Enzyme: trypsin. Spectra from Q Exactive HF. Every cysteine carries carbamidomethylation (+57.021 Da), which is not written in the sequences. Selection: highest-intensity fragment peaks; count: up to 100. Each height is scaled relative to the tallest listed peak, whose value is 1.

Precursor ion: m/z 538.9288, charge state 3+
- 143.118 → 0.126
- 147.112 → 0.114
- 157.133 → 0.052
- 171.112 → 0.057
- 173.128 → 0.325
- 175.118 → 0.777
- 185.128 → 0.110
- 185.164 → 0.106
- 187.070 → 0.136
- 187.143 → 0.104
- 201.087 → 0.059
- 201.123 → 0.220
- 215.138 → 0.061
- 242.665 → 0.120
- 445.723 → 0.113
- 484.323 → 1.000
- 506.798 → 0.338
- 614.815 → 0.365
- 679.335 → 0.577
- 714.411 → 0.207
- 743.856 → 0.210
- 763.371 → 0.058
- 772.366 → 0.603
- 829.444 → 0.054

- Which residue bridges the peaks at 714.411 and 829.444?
  The separation is 115.033, consistent with aspartate (D) at residue mass 115.027.

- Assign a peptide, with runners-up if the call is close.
  AGEQ[+0.9840]GRADDTEPVIR (confidence 99%)

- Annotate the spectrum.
  175.118 y1
187.070 int GE
242.665 y4(2+)
484.323 y4
614.815 y11(2+)
679.335 y12(2+)
714.411 y6
743.856 y13(2+)
772.366 y14(2+)
829.444 y7

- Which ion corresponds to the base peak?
  Identity of m/z 484.323: y4 - the last 4 residues (PVIR), charge 1+.